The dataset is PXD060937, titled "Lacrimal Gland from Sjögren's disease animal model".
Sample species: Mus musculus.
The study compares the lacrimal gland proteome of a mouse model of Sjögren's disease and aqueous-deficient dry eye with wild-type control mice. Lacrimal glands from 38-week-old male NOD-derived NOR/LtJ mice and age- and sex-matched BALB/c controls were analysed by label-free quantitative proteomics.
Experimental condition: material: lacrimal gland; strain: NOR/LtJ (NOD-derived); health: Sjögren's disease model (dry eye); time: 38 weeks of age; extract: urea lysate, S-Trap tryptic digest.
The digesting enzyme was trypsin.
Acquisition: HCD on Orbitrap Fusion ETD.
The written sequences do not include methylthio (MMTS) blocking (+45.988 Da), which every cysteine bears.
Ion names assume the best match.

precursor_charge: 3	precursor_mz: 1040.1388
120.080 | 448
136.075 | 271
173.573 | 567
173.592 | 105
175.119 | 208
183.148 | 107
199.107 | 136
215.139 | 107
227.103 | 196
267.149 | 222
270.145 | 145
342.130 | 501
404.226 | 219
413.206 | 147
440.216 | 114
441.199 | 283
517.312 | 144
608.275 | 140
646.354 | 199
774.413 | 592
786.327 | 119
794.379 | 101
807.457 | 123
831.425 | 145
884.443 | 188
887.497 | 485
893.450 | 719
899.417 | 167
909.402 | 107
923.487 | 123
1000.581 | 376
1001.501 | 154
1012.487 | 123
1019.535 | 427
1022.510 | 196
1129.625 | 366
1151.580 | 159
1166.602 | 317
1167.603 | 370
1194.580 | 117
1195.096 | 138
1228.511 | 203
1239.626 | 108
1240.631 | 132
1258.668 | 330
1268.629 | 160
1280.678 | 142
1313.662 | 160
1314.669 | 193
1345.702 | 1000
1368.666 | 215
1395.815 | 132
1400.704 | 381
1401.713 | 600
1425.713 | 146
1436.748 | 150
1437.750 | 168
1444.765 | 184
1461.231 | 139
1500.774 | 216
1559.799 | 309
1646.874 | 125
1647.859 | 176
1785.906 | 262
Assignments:
y5: 608.275
y7 +SV: 794.379
y8 +D: 909.402
y11 +GCL: 1228.511
b8: 923.487
a2: 215.139
immonium F: 120.080
immonium Y: 136.075
Match: ELLENPVQPINDMSYFGCLDSVMENSK [0.60]
Neutral mass: 3117.395 Da